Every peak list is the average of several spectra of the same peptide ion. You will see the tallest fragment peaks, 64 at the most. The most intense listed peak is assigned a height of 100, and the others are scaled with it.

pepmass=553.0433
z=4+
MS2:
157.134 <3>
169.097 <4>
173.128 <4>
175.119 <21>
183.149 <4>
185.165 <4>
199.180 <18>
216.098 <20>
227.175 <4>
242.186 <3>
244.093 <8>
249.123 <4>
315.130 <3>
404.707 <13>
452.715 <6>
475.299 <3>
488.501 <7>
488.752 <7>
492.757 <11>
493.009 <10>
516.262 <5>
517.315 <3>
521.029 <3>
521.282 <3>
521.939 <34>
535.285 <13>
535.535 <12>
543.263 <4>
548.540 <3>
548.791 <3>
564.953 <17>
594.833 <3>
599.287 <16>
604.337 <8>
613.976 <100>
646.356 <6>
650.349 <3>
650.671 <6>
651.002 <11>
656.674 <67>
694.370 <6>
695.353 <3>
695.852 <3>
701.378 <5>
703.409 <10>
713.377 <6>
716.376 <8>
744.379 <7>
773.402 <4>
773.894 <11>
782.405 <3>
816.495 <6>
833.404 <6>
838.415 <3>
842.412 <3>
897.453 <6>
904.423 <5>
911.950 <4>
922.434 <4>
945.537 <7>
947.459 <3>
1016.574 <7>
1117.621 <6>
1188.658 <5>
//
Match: AGIKFEPIRPYEFTGRGDR
Chance of being right: 0.99
Modifications: none
Calculated monoisotopic mass: 2208.1440 Da
Bonds covered: 9 of 18
Residues the ladder does not order: P7-R9, P10-E12, F13-D18
Matched peaks: 175.119: y1, 242.186: internal IK, 249.123: internal FT, 404.707: y7²⁺, 492.757: y16⁴⁺, 493.009: y16⁴⁺ isotope, 517.315: b5, 521.029: y17⁴⁺, 521.282: y17⁴⁺ isotope, 521.939: y13³⁺, 535.285: y18⁴⁺, 535.535: y18⁴⁺ isotope, 543.263: y5-NH3, 548.540: parent-H2O⁴⁺, 548.791: parent-NH3⁴⁺, 564.953: y14³⁺, 599.287: y10²⁺, 613.976: y15³⁺, 646.356: b6, 656.674: y16³⁺, 694.370: y17³⁺, 701.378: b12²⁺, 713.377: y18³⁺, 773.402: y13-H2O²⁺, 773.894: y13-NH3²⁺, 782.405: y13²⁺, 838.415: y14-NH3²⁺, 911.950: y15-NH3²⁺

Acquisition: The biological source of the sample is Escherichia coli. The technique used to fragment the peptides was HCD.